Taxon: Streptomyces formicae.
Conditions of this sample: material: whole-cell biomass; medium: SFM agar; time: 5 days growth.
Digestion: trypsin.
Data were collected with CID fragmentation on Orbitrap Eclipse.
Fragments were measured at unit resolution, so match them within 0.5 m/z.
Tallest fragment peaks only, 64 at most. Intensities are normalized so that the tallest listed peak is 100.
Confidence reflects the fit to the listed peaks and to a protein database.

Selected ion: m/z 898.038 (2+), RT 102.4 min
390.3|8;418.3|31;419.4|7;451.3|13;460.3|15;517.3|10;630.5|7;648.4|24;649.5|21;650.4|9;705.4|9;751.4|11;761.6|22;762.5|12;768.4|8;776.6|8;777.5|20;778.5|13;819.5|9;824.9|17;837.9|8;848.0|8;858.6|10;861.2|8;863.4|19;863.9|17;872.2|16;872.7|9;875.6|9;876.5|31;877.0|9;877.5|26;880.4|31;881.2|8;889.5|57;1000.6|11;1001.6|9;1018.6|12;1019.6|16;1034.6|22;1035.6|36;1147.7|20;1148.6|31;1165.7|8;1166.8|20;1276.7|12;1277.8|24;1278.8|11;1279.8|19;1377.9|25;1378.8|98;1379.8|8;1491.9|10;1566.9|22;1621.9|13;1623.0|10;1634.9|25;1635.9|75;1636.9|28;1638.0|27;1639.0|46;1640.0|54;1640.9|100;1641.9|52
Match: [TMTpro]-LTELGTVFIGTALR
Confidence in the match: almost certain, 99%
Competing matches: none
Molecular formula: C76[13C]7H140N18[15N]2O23
Calculated mass: 1794.0576 Da
Backbone bonds with an ion: 9 of 13
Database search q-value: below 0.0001
Protein match: SalK (KY5_7115c, A0A291QKZ4)
Residues: 271-284
Measured neutral mass: 1794.061 Da
Order taken from the database: G5-T6, T11-R14
Fragment annotation:
460.3,y_4
517.3,y_5
777.5,y_7
876.5,y_8
1034.6,y_10
1147.7,y_11
1276.7,y_12
1377.9,y_13
418.3,b_1
648.4,b_3
761.6,b_4
1018.6,b_7
1165.7,b_8
1000.6,b_7-H2O
390.3,a_1
889.5,p-H2O^2
419.4,b_1 13C
762.5,b_4 13C
778.5,y_7 13C